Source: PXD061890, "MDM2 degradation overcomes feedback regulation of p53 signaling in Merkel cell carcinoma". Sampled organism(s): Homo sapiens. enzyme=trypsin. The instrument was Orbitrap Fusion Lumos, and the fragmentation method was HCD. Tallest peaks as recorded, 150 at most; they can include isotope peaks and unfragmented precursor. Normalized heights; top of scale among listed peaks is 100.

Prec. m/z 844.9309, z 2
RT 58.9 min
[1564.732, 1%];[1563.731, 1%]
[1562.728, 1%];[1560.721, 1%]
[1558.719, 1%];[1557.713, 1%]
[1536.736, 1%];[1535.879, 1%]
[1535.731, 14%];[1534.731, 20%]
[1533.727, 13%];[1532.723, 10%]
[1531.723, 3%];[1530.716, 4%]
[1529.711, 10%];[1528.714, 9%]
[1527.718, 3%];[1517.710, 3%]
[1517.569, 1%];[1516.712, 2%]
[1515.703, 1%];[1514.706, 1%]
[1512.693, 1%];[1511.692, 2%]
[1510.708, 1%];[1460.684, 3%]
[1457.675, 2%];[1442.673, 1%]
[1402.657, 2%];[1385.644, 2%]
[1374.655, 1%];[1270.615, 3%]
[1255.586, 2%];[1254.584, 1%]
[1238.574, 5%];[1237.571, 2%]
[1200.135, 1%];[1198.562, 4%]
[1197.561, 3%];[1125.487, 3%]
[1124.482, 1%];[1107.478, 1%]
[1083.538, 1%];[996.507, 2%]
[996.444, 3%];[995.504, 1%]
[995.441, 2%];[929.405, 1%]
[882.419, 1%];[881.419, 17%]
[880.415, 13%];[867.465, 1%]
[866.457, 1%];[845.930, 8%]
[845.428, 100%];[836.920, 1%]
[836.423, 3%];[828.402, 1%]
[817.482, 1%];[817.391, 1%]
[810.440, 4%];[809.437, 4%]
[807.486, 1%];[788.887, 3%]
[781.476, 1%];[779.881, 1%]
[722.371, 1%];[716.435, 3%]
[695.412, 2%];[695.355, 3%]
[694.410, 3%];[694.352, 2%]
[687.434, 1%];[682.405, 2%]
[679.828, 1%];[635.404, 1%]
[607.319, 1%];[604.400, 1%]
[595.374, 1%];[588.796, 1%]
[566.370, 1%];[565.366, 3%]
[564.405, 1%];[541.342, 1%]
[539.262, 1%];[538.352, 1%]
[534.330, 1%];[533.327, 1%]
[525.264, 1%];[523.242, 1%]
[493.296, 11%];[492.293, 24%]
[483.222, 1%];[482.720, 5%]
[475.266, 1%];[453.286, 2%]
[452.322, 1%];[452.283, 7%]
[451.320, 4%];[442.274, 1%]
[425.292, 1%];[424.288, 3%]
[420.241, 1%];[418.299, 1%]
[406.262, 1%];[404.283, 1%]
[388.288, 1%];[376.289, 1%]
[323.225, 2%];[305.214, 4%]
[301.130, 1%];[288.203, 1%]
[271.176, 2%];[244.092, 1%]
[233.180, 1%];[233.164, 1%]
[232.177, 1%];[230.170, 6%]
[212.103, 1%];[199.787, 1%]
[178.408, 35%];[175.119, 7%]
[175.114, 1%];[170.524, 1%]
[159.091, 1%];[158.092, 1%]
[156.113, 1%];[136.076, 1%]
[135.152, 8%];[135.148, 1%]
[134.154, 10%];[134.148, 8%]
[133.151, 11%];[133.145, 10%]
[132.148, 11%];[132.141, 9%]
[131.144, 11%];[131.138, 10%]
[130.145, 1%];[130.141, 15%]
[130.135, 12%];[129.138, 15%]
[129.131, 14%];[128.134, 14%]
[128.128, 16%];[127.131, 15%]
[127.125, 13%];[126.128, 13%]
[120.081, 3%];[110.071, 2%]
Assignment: (tmtpro)-FLEDGESDGFLR (confidence 0.99)
Error: +5.6 ppm
Cleavages seen: 11 of 11
Species: Homo sapiens
Precursor neutral mass: 1687.847 Da
Ion assignments: 175.119 (y(1)), 288.203 (y(2)), 492.293 (y(4)), 607.319 (y(5)), 694.352 (y(6)), 880.415 (y(8)), 995.441 (y(9)), 1124.482 (y(10)), 1237.571 (y(11)), 452.283 (b(1)), 565.366 (b(2)), 694.410 (b(3)), 809.437 (b(4)), 866.457 (b(5)), 995.504 (b(6)), 1197.561 (b(8)), 1254.584 (b(9)), 158.092 (y(1)-NH3), 271.176 (y(2)-NH3), 475.266 (y(4)-NH3), 424.288 (a(1)), 120.081 (imm F), 305.214 (cleaved tag), 126.128 (reporter ion), 127.125 (reporter ion), 127.131 (reporter ion), 128.128 (reporter ion), 128.134 (reporter ion), 129.131 (reporter ion), 129.138 (reporter ion), 130.135 (reporter ion), 130.141 (reporter ion), 130.145 (reporter ion), 131.138 (reporter ion), 131.144 (reporter ion), 132.141 (reporter ion), 132.148 (reporter ion), 133.145 (reporter ion), 133.151 (reporter ion), 134.148 (reporter ion), 134.154 (reporter ion), 135.148 (reporter ion), 135.152 (reporter ion), 425.292 (a(1) 13C), 453.286 (b(1) 13C), 493.296 (y(4) 13C), 566.370 (b(2) 13C), 695.412 (b(3) 13C), 810.440 (b(4) 13C), 996.507 (b(6) 13C), 1198.562 (b(8) 13C)